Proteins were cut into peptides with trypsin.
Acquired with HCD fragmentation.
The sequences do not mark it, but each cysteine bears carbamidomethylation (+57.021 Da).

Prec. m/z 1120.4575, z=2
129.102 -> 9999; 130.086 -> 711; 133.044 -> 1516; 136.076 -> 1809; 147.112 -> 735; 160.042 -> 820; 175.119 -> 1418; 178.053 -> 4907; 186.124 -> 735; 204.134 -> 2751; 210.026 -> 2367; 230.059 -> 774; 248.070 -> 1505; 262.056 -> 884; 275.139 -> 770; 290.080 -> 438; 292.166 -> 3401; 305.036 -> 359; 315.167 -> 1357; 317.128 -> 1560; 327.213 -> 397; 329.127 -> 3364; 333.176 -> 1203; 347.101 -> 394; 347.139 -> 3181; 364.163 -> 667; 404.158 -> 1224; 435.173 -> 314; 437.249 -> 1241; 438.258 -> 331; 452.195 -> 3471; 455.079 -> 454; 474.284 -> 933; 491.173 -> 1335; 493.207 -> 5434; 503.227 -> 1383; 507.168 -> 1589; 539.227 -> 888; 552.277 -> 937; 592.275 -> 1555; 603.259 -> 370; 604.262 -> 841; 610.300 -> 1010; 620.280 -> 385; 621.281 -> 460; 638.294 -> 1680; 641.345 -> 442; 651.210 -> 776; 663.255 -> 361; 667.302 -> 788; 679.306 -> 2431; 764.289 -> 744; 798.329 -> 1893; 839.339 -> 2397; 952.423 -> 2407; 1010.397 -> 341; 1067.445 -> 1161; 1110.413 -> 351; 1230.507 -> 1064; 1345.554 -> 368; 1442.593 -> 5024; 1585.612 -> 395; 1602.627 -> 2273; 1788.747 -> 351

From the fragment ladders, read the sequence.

Neutral mass 2238.900 Da (precursor m/z 1120.4575, 2+).

y-ion series, C-terminus onward, starting at 19.018 (water plus a proton):
y1 147.112: +128.094 = K
y2 204.134: +57.022 = G
y3 333.176: +129.042 = E
y4 493.207: +160.031 = C(+57.02)
y5 592.275: +99.068 = V
y6 679.306: +87.031 = S
y7 839.339: +160.033 = C(+57.02)
y8 952.423: +113.084 = L/I
y9 1067.445: +115.022 = D
y10 1230.507: +163.062 = Y
y12 1442.593: +212.086 = a gap that fits D + P (order open)
y13 1602.627: +160.034 = C(+57.02)
From the last y ion to the whole peptide (MH+): 637.28 = unidentified residues

The b ions, taken from the N-terminus, build up from a proton (1.007):
b2 292.166: +291.159 = a gap that fits K + Y (order open)
b3 452.195: +160.029 = C(+57.02)
b4 539.227: +87.032 = S
b5 638.294: +99.067 = V
b6 798.329: +160.035 = C(+57.02)
b8 1010.397: +212.068 = a gap that fits D + P (order open)

From these steps alone: [291.159 Da]CSVC[212.068 Da]YDLCSVCEGK. Each L may be isoleucine.

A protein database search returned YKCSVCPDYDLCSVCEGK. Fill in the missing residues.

291.159: YK, 291.158 by calculation
212.068: PD, 212.080 by calculation
Peptide mass: 2238.905 Da (calculated).

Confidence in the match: 99%
Assignments: {"y1-18": 129.102, "y1-17": 130.086, "imm(C(cam))": 133.044, "imm(Y)": 136.076, "y1": 147.112, "y2-18": 186.124, "y2": 204.134, "internal-CS-18": 230.059, "internal-CS": 248.070, "b2-17": 275.139, "internal-CE": 290.080, "b2": 292.166, "y3-18": 315.167, "internal-CSV-18": 329.127, "y3": 333.176, "internal-CEG": 347.101, "internal-CSV": 347.139, "b3-17": 435.173, "b3": 452.195, "internal-PDYD": 491.173, "y4": 493.207, "internal-CSVC": 507.168, "b4": 539.227, "y5": 592.275, "internal-PDYDL": 604.262, "a5": 610.300, "b5-18": 620.280, "b5": 638.294, "y6": 679.306, "internal-PDYDLC": 764.289, "b6": 798.329, "y7": 839.339, "y8": 952.423, "b8": 1010.397, "y9": 1067.445, "y10": 1230.507, "y11": 1345.554, "y12": 1442.593, "y13-17": 1585.612, "y13": 1602.627}